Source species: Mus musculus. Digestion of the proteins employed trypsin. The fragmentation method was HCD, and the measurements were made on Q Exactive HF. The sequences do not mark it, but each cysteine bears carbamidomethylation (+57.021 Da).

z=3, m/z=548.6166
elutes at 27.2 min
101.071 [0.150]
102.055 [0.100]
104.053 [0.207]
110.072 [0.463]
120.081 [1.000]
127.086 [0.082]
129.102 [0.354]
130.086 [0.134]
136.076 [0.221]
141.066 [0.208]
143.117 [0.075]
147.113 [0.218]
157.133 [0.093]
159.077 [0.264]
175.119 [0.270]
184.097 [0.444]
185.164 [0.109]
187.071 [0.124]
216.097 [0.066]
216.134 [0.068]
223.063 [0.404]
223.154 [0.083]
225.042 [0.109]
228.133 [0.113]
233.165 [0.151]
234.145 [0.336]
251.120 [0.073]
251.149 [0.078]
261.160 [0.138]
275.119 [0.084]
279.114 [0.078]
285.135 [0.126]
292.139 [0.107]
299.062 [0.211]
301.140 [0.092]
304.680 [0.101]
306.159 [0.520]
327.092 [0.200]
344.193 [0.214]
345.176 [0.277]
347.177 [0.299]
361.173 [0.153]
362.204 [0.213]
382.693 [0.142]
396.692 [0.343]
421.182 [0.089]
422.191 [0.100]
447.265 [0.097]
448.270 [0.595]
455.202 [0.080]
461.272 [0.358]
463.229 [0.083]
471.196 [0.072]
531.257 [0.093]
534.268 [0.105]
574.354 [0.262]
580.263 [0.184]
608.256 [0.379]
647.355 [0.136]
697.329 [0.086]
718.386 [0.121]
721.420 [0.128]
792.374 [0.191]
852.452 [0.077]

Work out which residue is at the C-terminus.
K, lysine.

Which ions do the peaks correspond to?
101.071 immonium Q, 102.055 immonium E, 104.053 immonium M, 110.072 immonium H, 120.081 immonium F, 129.102 y1-H2O, 130.086 y1-NH3, 147.113 y1, 159.077 a2, 187.071 b2, 216.097 internal QS, 216.134 y2-H2O, 223.154 internal HI-CO, 228.133 internal VQ, 233.165 internal FL-CO, 234.145 y2, 251.120 internal MF-CO, 251.149 internal HI, 261.160 internal FL, 279.114 internal MF, 285.135 internal FH, 344.193 y3-H2O, 345.176 y3-NH3, 361.173 b6^2, 362.204 y3, 396.692 b7^2, 422.191 internal FHH, 461.272 y4, 471.196 b4, 574.354 y5, 580.263 a5, 608.256 b5, 697.329 b12-NH3^2, 721.420 y6, 792.374 b7, 852.452 y7

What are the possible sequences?
  GEFHHIAMFLVQSK: 99%